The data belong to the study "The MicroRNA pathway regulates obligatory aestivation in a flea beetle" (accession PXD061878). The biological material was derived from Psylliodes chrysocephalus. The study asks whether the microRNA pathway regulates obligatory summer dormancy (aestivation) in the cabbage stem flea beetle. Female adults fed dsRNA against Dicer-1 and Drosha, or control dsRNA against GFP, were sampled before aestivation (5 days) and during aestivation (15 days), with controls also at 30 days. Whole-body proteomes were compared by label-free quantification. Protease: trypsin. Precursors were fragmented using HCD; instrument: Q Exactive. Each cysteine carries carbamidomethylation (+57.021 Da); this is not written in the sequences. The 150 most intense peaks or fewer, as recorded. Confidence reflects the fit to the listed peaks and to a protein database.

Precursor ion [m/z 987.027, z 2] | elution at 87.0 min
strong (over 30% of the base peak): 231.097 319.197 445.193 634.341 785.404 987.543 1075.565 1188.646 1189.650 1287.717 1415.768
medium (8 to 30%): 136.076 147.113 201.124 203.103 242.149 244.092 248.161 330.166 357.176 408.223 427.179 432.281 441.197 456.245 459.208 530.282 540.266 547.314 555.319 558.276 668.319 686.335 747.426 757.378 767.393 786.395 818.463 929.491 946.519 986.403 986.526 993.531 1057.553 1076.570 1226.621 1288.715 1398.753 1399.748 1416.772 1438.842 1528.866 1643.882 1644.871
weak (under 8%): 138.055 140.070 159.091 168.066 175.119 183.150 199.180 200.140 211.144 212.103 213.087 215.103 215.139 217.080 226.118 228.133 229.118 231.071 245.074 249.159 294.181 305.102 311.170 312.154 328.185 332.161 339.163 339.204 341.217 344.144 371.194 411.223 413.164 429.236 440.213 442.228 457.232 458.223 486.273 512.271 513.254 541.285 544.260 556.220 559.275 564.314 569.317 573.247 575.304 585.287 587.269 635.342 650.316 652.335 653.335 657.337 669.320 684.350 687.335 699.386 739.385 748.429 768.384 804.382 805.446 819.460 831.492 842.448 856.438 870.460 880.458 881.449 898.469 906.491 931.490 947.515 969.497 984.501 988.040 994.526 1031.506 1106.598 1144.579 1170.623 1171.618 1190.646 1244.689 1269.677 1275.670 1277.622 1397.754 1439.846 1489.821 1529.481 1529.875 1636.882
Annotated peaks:
147.113 → y1
200.140 → int QV-CO
201.124 → int LS
203.103 → a2
213.087 → b2-H2O
215.103 → int VD
228.133 → int QV
229.118 → int EV
231.097 → b2
242.149 → int LQ
248.161 → y2
312.154 → b3-H2O
319.197 → y3
328.185 → int VDL
330.166 → b3
341.217 → int LQV
344.144 → int EVD
357.176 → int DLQ
371.194 → int IEQ
427.179 → b4-H2O
429.236 → int LSDI
432.281 → y4
442.228 → int IEQA
445.193 → b4
456.245 → int VDLQ
457.232 → int EVDL
530.282 → y5-NH3
540.266 → b5-H2O
547.314 → y5
558.276 → b5
559.275 → b5 iso1
634.341 → y6
635.342 → y6 iso1
668.319 → b6-H2O
669.320 → b6-H2O iso1
686.335 → b6
687.335 → b6 iso1
699.386 → y13-H2O 2+
747.426 → y7
748.429 → y7 iso1
767.393 → b7-H2O
768.384 → b7-NH3
785.404 → b7
818.463 → y8
819.460 → y8 iso1
929.491 → y9-NH3
946.519 → y9
947.515 → y9 iso1
1057.553 → y10-H2O
1075.565 → y10
1076.570 → y10 iso1
1171.618 → y11-NH3
1188.646 → y11
1189.650 → y11 iso1
1190.646 → y11 iso2
1226.621 → b11
1287.717 → y12
1288.715 → y12 iso1
1397.754 → y13-H2O
1398.753 → y13-NH3
1399.748 → y13-NH3 iso1
1415.768 → y13
1416.772 → y13 iso1
1528.866 → y14
1529.875 → y14 iso1
1643.882 → y15
Interpretation: TEVDLQVIEQALSDIATK, 0.99
Modifications: none
Molecular formula: C85H145N21O32
Theoretical neutral mass: 1972.0365 Da
Backbone bonds with an ion: 16 of 17
Taxon: Psylliodes chrysocephalus